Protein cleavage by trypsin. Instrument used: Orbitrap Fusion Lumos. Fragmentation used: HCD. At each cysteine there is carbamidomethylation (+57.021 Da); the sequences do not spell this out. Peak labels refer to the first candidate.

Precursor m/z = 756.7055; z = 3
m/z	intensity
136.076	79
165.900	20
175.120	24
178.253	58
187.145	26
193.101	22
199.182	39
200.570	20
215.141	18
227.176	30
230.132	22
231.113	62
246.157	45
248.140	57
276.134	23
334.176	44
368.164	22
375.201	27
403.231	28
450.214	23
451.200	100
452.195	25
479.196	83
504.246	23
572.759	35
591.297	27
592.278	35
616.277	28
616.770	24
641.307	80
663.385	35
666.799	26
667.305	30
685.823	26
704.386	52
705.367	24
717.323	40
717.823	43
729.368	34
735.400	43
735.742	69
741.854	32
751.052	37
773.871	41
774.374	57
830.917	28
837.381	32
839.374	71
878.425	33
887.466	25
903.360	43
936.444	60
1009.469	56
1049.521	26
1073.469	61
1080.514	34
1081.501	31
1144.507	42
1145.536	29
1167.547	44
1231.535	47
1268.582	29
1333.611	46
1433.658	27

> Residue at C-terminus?
R, that is, arginine.

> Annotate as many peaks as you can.
479.20 b(4)-NH3
641.31 y(5)
136.08 imm(Y)
839.37 y(7)-CH4SO
1073.47 y(9)
248.14 a(2)
774.37 y(14)(2+)+i
1009.47 y(9)-CH4SO
704.39 b(6)-H2O
1231.54 y(11)
246.16 y(2)
334.18 internal GYL
1167.55 y(11)-CH4SO
903.36 y(7)
717.82 y(13)(2+)+i
1144.51 y(10)
773.87 y(14)(2+)
717.32 y(13)(2+)
199.18 internal LI-CO
572.76 y(10)(2+)
592.28 b(5)-NH3
1080.51 y(10)-CH4SO
878.43 y(16)-NH3(2+)
667.31 y(12)(2+)+i
227.18 internal LI
616.28 y(11)(2+)
1433.66 y(13)
591.30 b(5)-H2O
375.20 y(3)
187.15 internal LT-CO
666.80 y(12)(2+)
452.20 y(7)(2+)
175.12 y(1)
705.37 b(6)-NH3
504.25 y(4)
276.13 b(2)
368.16 internal FGY
215.14 internal LT

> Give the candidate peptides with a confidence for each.
QFGYLILTTSAGIM(ox)DHEEAR, almost certain, 99%

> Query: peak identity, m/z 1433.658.
What appears at m/z 1433.658 is y(13), namely the last 13 residues (TTSAGIMDHEEAR), charge 1+.